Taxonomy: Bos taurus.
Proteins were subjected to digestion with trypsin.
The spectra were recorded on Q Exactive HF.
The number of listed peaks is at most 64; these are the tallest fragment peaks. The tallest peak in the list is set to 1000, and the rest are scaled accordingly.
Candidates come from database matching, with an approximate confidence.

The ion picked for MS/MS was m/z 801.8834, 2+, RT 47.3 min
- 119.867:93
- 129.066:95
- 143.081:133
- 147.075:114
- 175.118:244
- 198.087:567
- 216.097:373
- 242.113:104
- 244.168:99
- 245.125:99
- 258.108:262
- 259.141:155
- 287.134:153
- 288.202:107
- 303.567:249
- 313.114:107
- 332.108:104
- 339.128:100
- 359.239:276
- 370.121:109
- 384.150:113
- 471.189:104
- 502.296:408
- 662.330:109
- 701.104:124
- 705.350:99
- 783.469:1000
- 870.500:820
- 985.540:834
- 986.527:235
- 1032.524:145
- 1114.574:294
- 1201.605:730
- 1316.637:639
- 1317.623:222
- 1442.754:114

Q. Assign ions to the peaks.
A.
175.118 y1
288.202 y2
359.239 y3
502.296 y4
783.469 y7
870.500 y8
1114.574 y10
1201.605 y11
1316.637 y12
216.097 b3
287.134 b4
198.087 b3-H2O
384.150 b5-H2O
259.141 a4
143.081 internal-AA
258.108 internal-AAD
332.108 internal-DSE

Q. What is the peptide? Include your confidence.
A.
1. GSAADSEDSPAIE(+14.02)AIR: 90%

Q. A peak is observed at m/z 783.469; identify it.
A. The ion y7 gives the peak at m/z 783.469; it corresponds to the last 7 residues (PAIEAIR), charge 1+.

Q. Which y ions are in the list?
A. y1, y2, y3, y4, y7, y8, y10, y11 and y12.